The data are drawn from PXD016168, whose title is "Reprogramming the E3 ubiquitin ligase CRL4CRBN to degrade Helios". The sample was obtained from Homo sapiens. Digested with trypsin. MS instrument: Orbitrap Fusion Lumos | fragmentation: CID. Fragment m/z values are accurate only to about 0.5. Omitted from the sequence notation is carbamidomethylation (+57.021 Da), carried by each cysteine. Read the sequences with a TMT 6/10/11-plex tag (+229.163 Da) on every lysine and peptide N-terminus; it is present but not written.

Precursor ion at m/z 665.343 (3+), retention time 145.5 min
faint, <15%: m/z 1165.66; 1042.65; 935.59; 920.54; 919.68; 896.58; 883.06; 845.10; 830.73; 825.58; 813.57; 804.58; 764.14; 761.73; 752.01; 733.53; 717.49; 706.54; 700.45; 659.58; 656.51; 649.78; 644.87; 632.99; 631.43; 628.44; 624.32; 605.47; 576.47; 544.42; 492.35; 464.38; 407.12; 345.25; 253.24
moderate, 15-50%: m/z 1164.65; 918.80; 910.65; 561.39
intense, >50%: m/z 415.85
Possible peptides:
1) DFLQAMNDIRPSAMR	99%
Modified residues: only the fixed ones
Calculated monoisotopic mass: 1993.0076 Da
Share of listed intensity explained: 71%
Bonds covered: 11 of 14
From protein: ATPase family gene 2 protein homolog A (AFG2A, Q8NB90)
Protein's organism: Homo sapiens
Order taken from the database: N7-D8, P11-A13
Peak identities: 345.25: b1+ | 415.85: y7++ | 492.35: b2+ | 561.39: y5+ | 605.47: b3+ | 631.43: y11++ | 700.45: y6-NH3+ | 717.49: y6+ | 733.53: b4+ | 752.01: y13++ | 804.58: b5+ | 813.57: y7-NH3+ | 825.58: y14++ | 845.10: b13++ | 910.65: b14++ | 935.59: b6+ | 1042.65: y9-NH3+ | 1164.65: b8+ | 1165.66: b8+ iso1